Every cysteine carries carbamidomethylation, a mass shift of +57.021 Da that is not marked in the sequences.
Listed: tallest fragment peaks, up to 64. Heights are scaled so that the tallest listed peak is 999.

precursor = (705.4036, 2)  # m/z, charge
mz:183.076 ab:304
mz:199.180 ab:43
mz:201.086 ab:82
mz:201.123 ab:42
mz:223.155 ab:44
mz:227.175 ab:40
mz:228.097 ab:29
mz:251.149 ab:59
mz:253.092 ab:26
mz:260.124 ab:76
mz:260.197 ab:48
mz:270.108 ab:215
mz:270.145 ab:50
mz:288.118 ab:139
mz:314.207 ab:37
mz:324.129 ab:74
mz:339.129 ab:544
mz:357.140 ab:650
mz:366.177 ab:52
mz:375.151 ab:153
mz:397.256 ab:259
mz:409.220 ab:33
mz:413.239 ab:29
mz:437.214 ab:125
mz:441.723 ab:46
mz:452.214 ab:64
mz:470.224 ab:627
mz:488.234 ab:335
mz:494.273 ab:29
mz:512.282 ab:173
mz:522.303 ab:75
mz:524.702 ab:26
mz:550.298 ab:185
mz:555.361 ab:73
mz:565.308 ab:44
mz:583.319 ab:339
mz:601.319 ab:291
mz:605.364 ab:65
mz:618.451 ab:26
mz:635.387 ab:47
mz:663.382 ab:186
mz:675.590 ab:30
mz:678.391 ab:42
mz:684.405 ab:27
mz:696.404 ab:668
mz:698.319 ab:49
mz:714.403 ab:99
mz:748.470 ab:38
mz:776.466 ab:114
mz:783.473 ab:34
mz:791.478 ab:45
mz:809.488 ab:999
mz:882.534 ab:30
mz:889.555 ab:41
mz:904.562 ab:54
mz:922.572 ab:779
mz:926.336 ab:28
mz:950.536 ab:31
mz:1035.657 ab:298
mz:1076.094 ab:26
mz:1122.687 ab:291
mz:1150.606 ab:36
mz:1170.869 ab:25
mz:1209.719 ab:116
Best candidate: (ac)-SASSLLLLADHIK
Probability correct: 99%
Next best: -
PTMs: acetylation on the N-terminus
Molecular formula: C63H108N16O20
Monoisotopic mass: 1408.7926 Da
Precursor error: +0.0 ppm
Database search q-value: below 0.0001
Protein's organism: Chaetomium thermophilum
Order not shown by the fragments: S1-A2, I12-K13
Peak identities:
260.197 → y2
397.256 → y3
512.282 → y4
583.319 → y5
696.404 → y6
809.488 → y7
922.572 → y8
1035.657 → y9
1122.687 → y10
1209.719 → y11
605.364 → y11²⁺
201.086 → b2
288.118 → b3
375.151 → b4
488.234 → b5
601.319 → b6
714.403 → b7
1150.606 → b11
494.273 → y4-H2O
565.308 → y5-H2O
678.391 → y6-H2O
791.478 → y7-H2O
904.562 → y8-H2O
183.076 → b2-H2O
270.108 → b3-H2O
357.140 → b4-H2O
470.224 → b5-H2O
260.124 → a3
199.180 → LL-CO internal
201.123 → SL internal
223.155 → HI-CO internal
227.175 → LL internal
251.149 → HI internal
253.092 → DH internal
314.207 → SLL internal
324.129 → ADH internal
366.177 → DHI internal
413.239 → LLAD internal
437.214 → LADH internal

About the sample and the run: The specimen is from Thermochaetoides thermophila. Experimental condition: material: purified mitochondrial complex I. Proteins were proteolysed with trypsin. MS2 spectra: HCD, acquired on Orbitrap Fusion Lumos.